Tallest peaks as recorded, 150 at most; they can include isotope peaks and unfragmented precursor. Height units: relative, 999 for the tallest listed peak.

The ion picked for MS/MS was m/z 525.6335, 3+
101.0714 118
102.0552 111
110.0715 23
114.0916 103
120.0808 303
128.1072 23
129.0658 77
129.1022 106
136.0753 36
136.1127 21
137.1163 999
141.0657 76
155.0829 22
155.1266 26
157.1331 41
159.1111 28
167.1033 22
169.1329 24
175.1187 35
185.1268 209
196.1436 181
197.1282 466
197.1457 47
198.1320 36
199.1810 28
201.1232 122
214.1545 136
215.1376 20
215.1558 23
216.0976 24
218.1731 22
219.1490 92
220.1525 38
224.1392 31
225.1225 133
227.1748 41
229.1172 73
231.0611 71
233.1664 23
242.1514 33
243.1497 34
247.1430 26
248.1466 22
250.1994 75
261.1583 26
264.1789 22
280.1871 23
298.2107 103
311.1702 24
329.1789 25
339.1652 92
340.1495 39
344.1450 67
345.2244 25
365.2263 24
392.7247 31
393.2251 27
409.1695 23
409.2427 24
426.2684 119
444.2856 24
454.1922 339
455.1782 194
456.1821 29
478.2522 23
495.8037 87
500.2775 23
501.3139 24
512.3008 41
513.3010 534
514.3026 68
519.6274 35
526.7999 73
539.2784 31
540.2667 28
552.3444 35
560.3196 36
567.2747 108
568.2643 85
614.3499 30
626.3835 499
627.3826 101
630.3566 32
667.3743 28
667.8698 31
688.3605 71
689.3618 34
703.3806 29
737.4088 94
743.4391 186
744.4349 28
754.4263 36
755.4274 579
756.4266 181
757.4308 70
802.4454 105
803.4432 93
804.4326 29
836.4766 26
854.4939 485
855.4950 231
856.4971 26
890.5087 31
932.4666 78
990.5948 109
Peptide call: QLDDLK[Label:13C(6)15N(2)]VELSQLR[Label:13C(6)15N(4)] (high, 99%)
Mods: a heavy SILAC label on K6 and a heavy SILAC label on R13 | Formula: C55[13C]12H117N13[15N]6O23 | Calculated monoisotopic mass: 1573.8794 Da | Protein: Large ribosomal subunit protein uL29 (RPL35, P42766) | Position in protein: 20-32 | Taxon: Homo sapiens | Measured neutral mass: 1573.879 Da | Order taken from the database: Q1-L2
Fragment ions: 101.07 = a_1, 102.06 = imm. E, 185.13 = y_1, 201.12 = int(LS), 214.15 = a_2, 215.16 = a_2 M+1, 216.10 = int(SQ), 224.14 = b_2-H2O, 225.12 = b_2-NH3, 229.12 = int(LD), 231.06 = int(DD), 242.15 = b_2, 250.20 = int(LK[Label:13C(6)15N(2)]), 298.21 = y_2, 329.18 = a_3, 339.17 = b_3-H2O, 340.15 = b_3-NH3, 344.15 = int(LDD), 365.23 = int(DLK[Label:13C(6)15N(2)]), 409.24 = y_3-NH3, 426.27 = y_3, 454.19 = b_4-H2O, 455.18 = b_4-NH3, 456.18 = b_4-NH3 M+1, 495.80 = y_8++, 513.30 = y_4, 514.30 = y_4 M+1, 519.63 = parent-H2O+++, 552.34 = y_9++, 567.27 = b_5-H2O, 568.26 = b_5-NH3, 626.38 = y_5, 627.38 = y_5 M+1, 667.37 = y_11++, 667.87 = y_11++ M+1, 703.38 = b_6-H2O, 737.41 = y_6-H2O, 755.43 = y_6, 756.43 = y_6 M+1, 757.43 = y_6 M+2, 802.45 = b_7-H2O, 803.44 = b_7-H2O M+1, 836.48 = y_7-H2O, 854.49 = y_7, 855.50 = y_7 M+1, 856.50 = y_7 M+2, 990.59 = y_8

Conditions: Species sampled: Homo sapiens. Conditions of this sample: strain: HEK293T; material: nuclear extract pull-down; extract: mononucleosome pull-down, in-gel digest; bait: H2AK119ub1 mononucleosome and unmodified H2A mononucleosome mixed. Digestion: trypsin. The instrument was Q Exactive, and the fragmentation method was HCD.